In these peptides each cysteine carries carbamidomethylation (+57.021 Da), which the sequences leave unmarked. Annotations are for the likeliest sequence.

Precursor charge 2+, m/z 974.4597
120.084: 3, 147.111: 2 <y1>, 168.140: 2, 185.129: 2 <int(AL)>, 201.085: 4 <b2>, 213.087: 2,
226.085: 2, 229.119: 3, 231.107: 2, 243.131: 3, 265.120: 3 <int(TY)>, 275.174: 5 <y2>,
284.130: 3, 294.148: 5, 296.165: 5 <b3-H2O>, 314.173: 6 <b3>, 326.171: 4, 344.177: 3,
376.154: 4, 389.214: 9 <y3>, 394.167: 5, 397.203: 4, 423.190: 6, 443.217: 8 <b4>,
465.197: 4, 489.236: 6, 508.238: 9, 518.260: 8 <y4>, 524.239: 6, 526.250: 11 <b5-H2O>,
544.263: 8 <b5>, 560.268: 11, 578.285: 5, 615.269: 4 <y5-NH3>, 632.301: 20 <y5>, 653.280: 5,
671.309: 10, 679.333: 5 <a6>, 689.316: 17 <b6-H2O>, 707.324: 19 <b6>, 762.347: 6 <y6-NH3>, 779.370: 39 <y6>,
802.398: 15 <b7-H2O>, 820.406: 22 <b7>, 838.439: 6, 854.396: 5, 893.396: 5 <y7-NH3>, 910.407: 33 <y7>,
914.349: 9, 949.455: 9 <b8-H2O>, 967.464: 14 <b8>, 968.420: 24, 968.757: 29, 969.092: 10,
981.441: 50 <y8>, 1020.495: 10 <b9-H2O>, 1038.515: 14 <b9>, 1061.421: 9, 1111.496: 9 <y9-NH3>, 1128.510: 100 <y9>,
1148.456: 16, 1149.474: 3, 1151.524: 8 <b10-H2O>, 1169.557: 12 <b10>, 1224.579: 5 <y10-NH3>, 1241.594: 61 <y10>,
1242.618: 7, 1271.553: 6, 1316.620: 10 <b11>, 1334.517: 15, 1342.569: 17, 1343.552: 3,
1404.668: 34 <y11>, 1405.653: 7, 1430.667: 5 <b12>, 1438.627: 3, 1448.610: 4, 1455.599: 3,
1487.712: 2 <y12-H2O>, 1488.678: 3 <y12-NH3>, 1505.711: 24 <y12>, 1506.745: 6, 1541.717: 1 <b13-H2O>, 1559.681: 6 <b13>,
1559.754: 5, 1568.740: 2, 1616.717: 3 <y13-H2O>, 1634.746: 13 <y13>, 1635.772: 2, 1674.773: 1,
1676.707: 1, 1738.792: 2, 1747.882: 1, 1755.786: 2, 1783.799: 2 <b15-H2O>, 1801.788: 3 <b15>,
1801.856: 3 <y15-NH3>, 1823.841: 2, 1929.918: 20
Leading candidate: EALETYIFAMFNENQK
Posterior probability: 99%
Chemical formula: C88H130N20O28S
Error: -1.8 ppm
Intensity explained: 67%
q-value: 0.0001

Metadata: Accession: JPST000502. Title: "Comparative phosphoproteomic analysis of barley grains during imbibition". Conditions of this sample: organism: Hordeum vulgare; strain: Golden Promise; material: embryo; extract: phosphopeptide enrichment (HAMMOC, titania). Proteolysis: trypsin. Spectra from TripleTOF 5600.